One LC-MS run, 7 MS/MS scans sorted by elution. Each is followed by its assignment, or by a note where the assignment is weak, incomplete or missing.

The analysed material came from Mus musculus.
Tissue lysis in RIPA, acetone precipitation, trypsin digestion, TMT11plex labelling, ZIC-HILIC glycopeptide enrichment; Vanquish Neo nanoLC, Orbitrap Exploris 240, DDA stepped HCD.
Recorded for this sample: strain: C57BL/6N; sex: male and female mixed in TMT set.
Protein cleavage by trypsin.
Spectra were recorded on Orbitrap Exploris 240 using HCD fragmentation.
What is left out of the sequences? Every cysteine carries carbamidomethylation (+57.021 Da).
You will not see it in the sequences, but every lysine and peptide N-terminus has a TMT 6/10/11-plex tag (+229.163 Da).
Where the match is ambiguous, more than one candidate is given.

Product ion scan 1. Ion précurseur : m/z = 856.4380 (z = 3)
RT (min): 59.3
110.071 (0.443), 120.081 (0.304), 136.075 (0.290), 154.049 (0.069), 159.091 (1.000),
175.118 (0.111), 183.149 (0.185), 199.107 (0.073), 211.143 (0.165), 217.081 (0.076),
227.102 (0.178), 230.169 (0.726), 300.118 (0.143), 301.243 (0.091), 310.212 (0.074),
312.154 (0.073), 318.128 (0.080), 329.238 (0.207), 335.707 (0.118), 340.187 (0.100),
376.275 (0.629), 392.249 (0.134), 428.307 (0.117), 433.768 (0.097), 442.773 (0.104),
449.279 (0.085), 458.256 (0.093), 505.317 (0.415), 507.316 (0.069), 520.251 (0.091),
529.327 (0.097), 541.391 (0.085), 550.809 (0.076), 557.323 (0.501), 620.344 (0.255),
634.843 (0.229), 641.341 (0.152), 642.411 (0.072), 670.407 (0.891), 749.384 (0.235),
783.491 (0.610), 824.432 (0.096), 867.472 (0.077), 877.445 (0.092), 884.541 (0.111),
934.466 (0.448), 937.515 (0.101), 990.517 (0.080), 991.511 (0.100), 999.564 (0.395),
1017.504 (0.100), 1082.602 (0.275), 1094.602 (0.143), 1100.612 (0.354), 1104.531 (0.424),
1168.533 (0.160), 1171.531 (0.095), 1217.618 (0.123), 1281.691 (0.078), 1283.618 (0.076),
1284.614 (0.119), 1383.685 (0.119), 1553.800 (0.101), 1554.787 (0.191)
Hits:
- GGNVLITDTWISM[Oxidation]GQEDEK (confident)
Residues the ladder does not order: G1-N3, W10-I11, S12-M13
Peak annotations:
m/z 159.091: immonium W
m/z 217.081: internal TD
m/z 230.169: tag ion
m/z 300.118: internal TDT-H2O
m/z 318.128: internal TDT
m/z 376.275: y_1+
m/z 458.256: b_3+
m/z 505.317: y_2+
m/z 529.327: a_4+
m/z 557.323: b_4+
m/z 620.344: y_3+
m/z 642.411: a_5+
m/z 670.407: b_5+
m/z 749.384: y_4+
m/z 783.491: b_6+
m/z 877.445: y_5+
m/z 884.541: b_7+
m/z 934.466: y_6+
m/z 999.564: b_8+
m/z 1017.504: y_7-CH4SO+
m/z 1082.602: b_9-H2O+
m/z 1100.612: b_9+
m/z 1104.531: y_8-CH4SO+
m/z 1168.533: y_8+
m/z 1217.618: y_9-CH4SO+

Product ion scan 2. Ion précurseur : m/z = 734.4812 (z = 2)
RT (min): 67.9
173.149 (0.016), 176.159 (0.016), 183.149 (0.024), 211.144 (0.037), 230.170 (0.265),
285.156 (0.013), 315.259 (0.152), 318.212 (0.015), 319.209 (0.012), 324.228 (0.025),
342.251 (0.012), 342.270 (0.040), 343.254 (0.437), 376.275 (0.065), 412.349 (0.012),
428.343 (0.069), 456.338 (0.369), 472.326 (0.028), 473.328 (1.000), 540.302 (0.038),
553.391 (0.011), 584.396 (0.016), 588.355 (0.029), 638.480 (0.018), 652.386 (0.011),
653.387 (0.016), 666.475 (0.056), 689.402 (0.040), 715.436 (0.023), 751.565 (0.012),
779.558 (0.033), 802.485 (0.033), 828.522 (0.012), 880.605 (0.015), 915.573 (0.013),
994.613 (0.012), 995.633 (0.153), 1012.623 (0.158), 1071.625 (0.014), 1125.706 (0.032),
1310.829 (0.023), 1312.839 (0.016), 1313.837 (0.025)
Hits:
- IIPLLTDPK (confident)
Residues the ladder does not order: none
Peak annotations:
m/z 183.149: internal IP-CO
m/z 211.144: internal IP
m/z 230.170: tag ion
m/z 315.259: a_1+
m/z 324.228: internal IPL
m/z 343.254: b_1+
m/z 376.275: y_1+
m/z 428.343: a_2+
m/z 456.338: b_2+
m/z 473.328: y_2+
m/z 540.302: internal PLLTD
m/z 553.391: b_3+
m/z 588.355: y_3+
m/z 638.480: a_4+
m/z 666.475: b_4+
m/z 689.402: y_4+
m/z 751.565: a_5+
m/z 779.558: b_5+
m/z 802.485: y_5+
m/z 880.605: b_6+
m/z 915.573: y_6+
m/z 994.613: y_7-H2O+
m/z 995.633: b_7+
m/z 1012.623: y_7+
m/z 1125.706: y_8+
Likely interfering peptide: IQLMIVCCSPDFEK, 3+, precursor 733.39. Ions: b_3+ 584.396, y_3+ 652.386, b_4+ 715.436, b_5+ 828.522

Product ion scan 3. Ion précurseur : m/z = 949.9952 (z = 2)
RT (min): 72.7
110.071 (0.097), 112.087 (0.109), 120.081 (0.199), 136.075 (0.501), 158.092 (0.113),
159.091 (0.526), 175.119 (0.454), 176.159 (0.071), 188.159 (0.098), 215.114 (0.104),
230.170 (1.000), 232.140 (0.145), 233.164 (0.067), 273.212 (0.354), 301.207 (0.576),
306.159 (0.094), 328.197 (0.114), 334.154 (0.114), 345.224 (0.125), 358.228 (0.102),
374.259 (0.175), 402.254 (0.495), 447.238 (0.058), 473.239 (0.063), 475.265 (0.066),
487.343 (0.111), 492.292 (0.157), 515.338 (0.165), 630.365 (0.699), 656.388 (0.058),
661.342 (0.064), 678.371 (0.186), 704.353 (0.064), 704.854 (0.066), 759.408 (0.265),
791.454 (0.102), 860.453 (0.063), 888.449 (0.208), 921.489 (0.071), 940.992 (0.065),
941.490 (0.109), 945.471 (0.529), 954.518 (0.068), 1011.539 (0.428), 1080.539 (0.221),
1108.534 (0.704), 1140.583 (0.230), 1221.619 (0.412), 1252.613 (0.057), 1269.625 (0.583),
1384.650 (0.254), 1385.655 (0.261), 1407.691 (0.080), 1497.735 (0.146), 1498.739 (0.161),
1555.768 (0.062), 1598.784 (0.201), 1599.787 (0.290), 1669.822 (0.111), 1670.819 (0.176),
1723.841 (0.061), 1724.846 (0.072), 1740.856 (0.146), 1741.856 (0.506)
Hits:
- ATIDEEGYIWFLGR (confident)
Residues the ladder does not order: none
Peak annotations:
m/z 112.087: immonium R-NH3
m/z 120.081: immonium F
m/z 136.075: immonium Y
m/z 158.092: y_1-NH3+
m/z 159.091: immonium W
m/z 175.119: y_1+
m/z 215.114: y_2-NH3+
m/z 230.170: tag ion
m/z 232.140: y_2+
m/z 273.212: a_1+
m/z 301.207: b_1+
m/z 306.159: internal WF-CO
m/z 328.197: y_3-NH3+
m/z 334.154: internal WF
m/z 345.224: y_3+
m/z 374.259: a_2+
m/z 402.254: b_2+
m/z 447.238: internal IWF
m/z 475.265: y_4-NH3+
m/z 487.343: a_3+
m/z 492.292: y_4+
m/z 515.338: b_3+
m/z 630.365: b_4+
m/z 661.342: y_5-NH3+
m/z 678.371: y_5+
m/z 759.408: b_5+
m/z 791.454: y_6+
m/z 860.453: a_6+
m/z 888.449: b_6+
m/z 940.992: parent-H2O++
m/z 941.490: parent-NH3++
m/z 945.471: b_7+
m/z 954.518: y_7+
m/z 1011.539: y_8+
m/z 1080.539: a_8+
m/z 1108.534: b_8+
m/z 1140.583: y_9+
m/z 1221.619: b_9+
m/z 1269.625: y_10+
m/z 1384.650: y_11+
m/z 1385.655: y_11+ M+1
m/z 1407.691: b_10+
m/z 1497.735: y_12+
m/z 1498.739: y_12+ M+1
m/z 1598.784: y_13+
m/z 1599.787: y_13+ M+1

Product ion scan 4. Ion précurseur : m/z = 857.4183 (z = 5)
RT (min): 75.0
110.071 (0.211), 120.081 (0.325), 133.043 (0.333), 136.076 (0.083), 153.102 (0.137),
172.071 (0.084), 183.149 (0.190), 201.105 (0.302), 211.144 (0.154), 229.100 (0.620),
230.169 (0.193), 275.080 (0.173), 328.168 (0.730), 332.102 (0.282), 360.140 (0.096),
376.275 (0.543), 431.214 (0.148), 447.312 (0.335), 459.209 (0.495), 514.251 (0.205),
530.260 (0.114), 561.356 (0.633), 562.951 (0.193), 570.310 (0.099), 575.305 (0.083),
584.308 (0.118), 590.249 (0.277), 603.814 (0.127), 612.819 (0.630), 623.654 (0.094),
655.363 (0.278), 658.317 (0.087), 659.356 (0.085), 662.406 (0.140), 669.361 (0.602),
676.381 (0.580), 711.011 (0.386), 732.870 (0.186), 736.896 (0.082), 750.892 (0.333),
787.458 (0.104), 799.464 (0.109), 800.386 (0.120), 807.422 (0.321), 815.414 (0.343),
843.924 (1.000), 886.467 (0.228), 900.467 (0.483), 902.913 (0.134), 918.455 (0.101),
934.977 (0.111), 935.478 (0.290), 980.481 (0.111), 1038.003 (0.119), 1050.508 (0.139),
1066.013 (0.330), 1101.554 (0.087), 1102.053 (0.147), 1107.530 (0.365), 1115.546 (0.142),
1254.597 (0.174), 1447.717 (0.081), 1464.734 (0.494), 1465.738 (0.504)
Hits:
- AFITHSGSHGIYEGICNGVPMVMMPLFGDQMDNAK (confident)
Residues the ladder does not order: A1-I3, S6-H9, N17-G18, P20-M24, P25-L26, D32-N33
Peak annotations:
m/z 110.071: immonium H
m/z 120.081: immonium F
m/z 133.043: immonium C(cam)
m/z 136.076: immonium Y
m/z 172.071: internal NG
m/z 183.149: internal PL-CO
m/z 201.105: internal PM-CO
m/z 211.144: internal PL
m/z 229.100: internal PM
m/z 230.169: tag ion
m/z 275.080: internal CN
m/z 328.168: internal VPM
m/z 332.102: internal CNG
m/z 360.140: internal MMP
m/z 376.275: y_1+
m/z 447.312: y_2+
m/z 459.209: internal PMVM
m/z 530.260: internal PLFGD
m/z 561.356: b_3+
m/z 562.951: b_14+++
m/z 575.305: b_9-H2O++
m/z 584.308: b_9++
m/z 590.249: internal PMVMM
m/z 603.814: b_10-H2O++
m/z 612.819: b_10++
m/z 658.317: internal PLFGDQ
m/z 659.356: y_4-NH3+
m/z 662.406: b_4+
m/z 669.361: b_11++
m/z 676.381: y_4+
m/z 711.011: b_18+++
m/z 732.870: y_11++
m/z 750.892: b_12++
m/z 799.464: b_5+
m/z 807.422: y_5+
m/z 815.414: b_13++
m/z 843.924: b_14++
m/z 900.467: b_15++
m/z 918.455: y_6-NH3+
m/z 935.478: y_6+
m/z 980.481: b_16++
m/z 1050.508: y_7+
m/z 1066.013: b_18++
m/z 1107.530: y_8+
m/z 1115.546: b_19++
m/z 1254.597: y_9+
m/z 1447.717: y_11-NH3+
m/z 1464.734: y_11+
m/z 1465.738: y_11+ M+1

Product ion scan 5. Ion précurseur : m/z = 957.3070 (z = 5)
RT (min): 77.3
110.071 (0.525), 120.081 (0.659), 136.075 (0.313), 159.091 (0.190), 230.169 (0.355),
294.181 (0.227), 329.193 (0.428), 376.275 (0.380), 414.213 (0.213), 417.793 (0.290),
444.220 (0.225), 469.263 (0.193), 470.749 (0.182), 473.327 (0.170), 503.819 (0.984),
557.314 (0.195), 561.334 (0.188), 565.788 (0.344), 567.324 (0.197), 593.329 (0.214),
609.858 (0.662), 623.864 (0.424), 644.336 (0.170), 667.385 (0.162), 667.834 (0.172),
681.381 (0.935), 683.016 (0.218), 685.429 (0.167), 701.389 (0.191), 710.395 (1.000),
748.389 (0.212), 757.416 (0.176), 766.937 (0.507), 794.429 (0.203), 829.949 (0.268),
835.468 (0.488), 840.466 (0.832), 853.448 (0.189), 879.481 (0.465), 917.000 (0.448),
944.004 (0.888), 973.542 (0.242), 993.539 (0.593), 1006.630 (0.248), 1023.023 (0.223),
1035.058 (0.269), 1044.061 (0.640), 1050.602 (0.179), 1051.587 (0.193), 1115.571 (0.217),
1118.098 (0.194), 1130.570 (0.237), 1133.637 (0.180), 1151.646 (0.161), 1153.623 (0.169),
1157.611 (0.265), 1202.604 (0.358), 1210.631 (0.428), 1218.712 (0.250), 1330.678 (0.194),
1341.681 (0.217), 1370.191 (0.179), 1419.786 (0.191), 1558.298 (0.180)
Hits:
- FENAAAGNKPEAVEVTFADFDGVLYHISNPNGDKTK (fairly confident)
Residues the ladder does not order: F1-K9, P10-E11, F17-D19, F20-D21, V23-N31, G32-D33, K34-T35
Peak annotations:
m/z 110.071: immonium H
m/z 120.081: immonium F
m/z 136.075: immonium Y
m/z 230.169: tag ion
m/z 376.275: y_1+
m/z 414.213: internal LYH
m/z 417.793: y_3++
m/z 503.819: y_5++
m/z 681.381: b_9++
m/z 701.389: y_9-NH3++
m/z 794.429: b_11++
m/z 829.949: b_12++
m/z 879.481: b_13++
m/z 944.004: b_14++
m/z 993.539: b_15++
m/z 1006.630: y_5+
m/z 1035.058: b_16-H2O++
m/z 1044.061: b_16++
m/z 1210.631: b_19++
m/z 1341.681: b_21++
m/z 1370.191: b_22++

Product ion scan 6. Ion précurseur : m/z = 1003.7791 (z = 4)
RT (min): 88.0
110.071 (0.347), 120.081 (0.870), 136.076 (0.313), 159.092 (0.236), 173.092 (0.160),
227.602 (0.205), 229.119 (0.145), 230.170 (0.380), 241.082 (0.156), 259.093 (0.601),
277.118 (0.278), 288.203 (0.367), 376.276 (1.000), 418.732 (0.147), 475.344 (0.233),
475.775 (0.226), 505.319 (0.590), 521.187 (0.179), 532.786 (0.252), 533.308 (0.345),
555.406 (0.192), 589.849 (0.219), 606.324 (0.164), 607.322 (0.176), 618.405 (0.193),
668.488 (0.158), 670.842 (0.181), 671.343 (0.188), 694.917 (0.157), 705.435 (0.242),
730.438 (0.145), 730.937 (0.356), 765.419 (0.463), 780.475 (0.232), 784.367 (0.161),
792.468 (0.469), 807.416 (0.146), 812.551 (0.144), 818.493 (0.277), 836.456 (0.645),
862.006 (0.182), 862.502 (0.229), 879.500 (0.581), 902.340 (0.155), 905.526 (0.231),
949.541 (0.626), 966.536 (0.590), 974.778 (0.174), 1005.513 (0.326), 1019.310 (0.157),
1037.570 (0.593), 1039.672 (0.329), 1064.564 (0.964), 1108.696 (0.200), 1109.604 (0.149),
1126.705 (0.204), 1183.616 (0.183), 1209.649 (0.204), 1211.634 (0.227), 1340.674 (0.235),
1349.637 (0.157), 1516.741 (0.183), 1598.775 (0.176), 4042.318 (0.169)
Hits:
- DKHPELPLAVYQVSGEFAMLWHGAQAGAFDLR (tentative)
Peak annotations:
m/z 110.071: immonium H
m/z 120.081: immonium F
m/z 136.076: immonium Y
m/z 159.092: immonium W
m/z 230.170: tag ion
m/z 288.203: y_2+
m/z 533.308: b_5++
m/z 589.849: b_6++
m/z 694.917: b_8++
m/z 730.438: b_9++
m/z 1005.513: y_10+

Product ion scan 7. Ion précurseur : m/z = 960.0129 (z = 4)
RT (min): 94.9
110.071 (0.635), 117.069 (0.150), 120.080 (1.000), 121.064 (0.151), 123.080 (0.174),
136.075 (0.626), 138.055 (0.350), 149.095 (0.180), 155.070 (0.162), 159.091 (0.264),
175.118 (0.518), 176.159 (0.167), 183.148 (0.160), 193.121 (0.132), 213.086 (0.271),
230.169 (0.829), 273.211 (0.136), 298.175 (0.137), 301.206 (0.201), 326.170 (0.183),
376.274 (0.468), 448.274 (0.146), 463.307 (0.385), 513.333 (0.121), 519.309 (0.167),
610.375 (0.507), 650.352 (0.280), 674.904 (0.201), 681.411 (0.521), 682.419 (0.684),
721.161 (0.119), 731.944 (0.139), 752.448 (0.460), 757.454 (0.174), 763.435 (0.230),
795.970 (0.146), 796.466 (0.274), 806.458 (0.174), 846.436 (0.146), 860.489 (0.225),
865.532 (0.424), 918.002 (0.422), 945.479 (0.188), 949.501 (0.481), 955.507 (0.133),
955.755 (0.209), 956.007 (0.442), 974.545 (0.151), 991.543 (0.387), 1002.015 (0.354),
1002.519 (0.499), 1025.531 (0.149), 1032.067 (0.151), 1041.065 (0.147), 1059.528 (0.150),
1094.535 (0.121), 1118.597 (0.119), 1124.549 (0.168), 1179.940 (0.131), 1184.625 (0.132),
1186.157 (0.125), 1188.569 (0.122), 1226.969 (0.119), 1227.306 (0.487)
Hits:
- AFAMIIDKLEEDINSSMTNSTAASRPPVTLR (confident)
Residues the ladder does not order: I6-D7, N14-S16, M17-R25, P26-L30
Peak annotations:
m/z 120.080: immonium F
m/z 175.118: y_1+
m/z 230.169: tag ion
m/z 273.211: a_1+
m/z 298.175: internal PVT
m/z 301.206: b_1+
m/z 448.274: b_2+
m/z 519.309: b_3+
m/z 650.352: b_4+
m/z 674.904: b_8++
m/z 682.419: y_6+
m/z 763.435: b_5+
m/z 795.970: b_10++
m/z 796.466: b_10++ M+1
m/z 860.489: b_11++
m/z 918.002: b_12++
m/z 945.479: y_18++
m/z 949.501: y_24+++
m/z 955.507: parent-H2O++++
m/z 955.755: parent-NH3++++
m/z 956.007: parent-NH3++++ M+1
m/z 974.545: b_13++
m/z 991.543: b_7+
m/z 1002.015: y_19++
m/z 1002.519: y_19++ M+1
m/z 1025.531: y_26+++
m/z 1059.528: y_20++
m/z 1118.597: b_16++
m/z 1188.569: y_22++